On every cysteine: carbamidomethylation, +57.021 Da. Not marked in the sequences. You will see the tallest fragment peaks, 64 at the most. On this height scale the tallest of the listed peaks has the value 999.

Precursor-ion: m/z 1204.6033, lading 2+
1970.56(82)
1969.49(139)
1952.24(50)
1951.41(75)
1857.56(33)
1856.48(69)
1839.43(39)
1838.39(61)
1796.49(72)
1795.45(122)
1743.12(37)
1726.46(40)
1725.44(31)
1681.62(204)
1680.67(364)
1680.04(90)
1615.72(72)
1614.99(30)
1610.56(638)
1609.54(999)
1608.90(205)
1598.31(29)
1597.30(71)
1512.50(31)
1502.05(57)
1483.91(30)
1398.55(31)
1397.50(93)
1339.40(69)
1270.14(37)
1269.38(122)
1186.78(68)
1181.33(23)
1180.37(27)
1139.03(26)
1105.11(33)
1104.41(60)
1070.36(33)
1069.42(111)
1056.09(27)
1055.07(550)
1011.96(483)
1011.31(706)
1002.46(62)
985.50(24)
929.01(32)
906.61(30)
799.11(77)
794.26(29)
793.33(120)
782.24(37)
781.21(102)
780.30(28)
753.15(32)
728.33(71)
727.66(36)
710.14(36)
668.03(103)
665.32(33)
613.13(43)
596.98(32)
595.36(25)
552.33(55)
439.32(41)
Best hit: LSVSPEDAPDQAEYIQLLYEK
Confidence: 0.50
Not ruled out: LSVSPEDAPDQAEYIQILYEK 0.50
Mass alone cannot separate the I and L versions.
Observed mass: 2407.192 Da
Peaks accounted for (top candidate):
- y4, 552.33
- b6, 613.13
- y5, 665.32
- b7-H2O, 710.14
- b7, 728.33
- b8-H2O, 781.21
- b8-H2O M+1, 782.24
- y6, 793.33
- y6 M+1, 794.26
- b8, 799.11
- b10, 1011.31
- y17++, 1011.96
- y18++, 1055.07
- y8, 1069.42
- y8 M+1, 1070.36
- y19++, 1104.41
- y9-H2O, 1180.37
- y10, 1269.38
- b13, 1339.40
- y11, 1397.50
- y11 M+1, 1398.55
- y12, 1512.50
- y13, 1609.54
- y13 M+1, 1610.56
- b15, 1615.72
- y14, 1680.67
- y14 M+1, 1681.62
- b16-NH3, 1726.46
- y15, 1795.45
- y15 M+1, 1796.49
- b18, 1969.49
- b18 M+1, 1970.56

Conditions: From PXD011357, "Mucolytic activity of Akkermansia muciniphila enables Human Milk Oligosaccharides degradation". Origin (species): Akkermansia muciniphila ATCC BAA-835. Cell pellets lysed in SDS/DTT buffer by sonication; 40 µg protein run on a Bis-Tris gel, each lane cut into 3 slices, in-gel trypsin digestion; nLC-MS/MS on LTQ-Orbitrap XL, MaxQuant label-free quantification. Sample details: strain: Muc T (ATCC BAA-835); material: cells; genotype: wild type; medium: basal medium with 0.5% purified mucin; time: 15 h. Digestion protease: trypsin. Fragmentation was done with CID. Fragment m/z values are accurate only to about 0.5.